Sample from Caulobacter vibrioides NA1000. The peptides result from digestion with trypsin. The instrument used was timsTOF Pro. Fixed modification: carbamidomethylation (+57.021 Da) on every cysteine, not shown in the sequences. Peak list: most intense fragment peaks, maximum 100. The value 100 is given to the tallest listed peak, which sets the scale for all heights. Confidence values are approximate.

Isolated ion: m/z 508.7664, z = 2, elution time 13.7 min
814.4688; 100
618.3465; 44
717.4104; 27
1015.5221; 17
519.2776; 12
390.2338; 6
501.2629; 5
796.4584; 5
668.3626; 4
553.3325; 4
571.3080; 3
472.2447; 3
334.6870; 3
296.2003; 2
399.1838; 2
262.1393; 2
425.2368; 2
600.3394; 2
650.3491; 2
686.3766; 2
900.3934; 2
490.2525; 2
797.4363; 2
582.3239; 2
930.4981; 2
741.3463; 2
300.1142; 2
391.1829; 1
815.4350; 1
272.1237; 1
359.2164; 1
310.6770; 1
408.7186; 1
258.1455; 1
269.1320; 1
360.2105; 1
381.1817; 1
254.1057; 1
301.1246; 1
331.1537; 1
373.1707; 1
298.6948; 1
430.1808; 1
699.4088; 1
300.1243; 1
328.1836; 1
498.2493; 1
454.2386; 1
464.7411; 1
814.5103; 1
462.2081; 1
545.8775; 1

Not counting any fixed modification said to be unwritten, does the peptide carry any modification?
No modifications to list.

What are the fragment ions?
{"262.1393": "y2 +DK", "390.2338": "y3 +K", "519.2776": "y4 +E", "618.3465": "y5 +V", "717.4104": "y6 +V", "359.2164": "y6²⁺", "814.4688": "y7 +P", "300.1142": "b3 +SDP", "399.1838": "b4 +V", "498.2493": "b5 +V", "501.2629": "y4-H2O", "600.3394": "y5-H2O", "699.4088": "y6-H2O", "796.4584": "y7-H2O", "797.4363": "y7-NH3", "381.1817": "b4-H2O", "272.1237": "a3", "258.1455": "int EK", "328.1836": "int VVE", "373.1707": "int EKD", "425.2368": "int PVVE", "553.3325": "int PVVEK", "668.3626": "int PVVEKD"}

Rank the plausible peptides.
#1 SDPVVEKDK, firm, 99%

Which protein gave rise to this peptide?
Chaperone protein DnaK (dnaK, P20442), residues 78 to 86.

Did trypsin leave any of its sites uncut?
Total missed: 1 (after K7).

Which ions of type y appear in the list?
y2, y3, y4, y5, y6 and y7.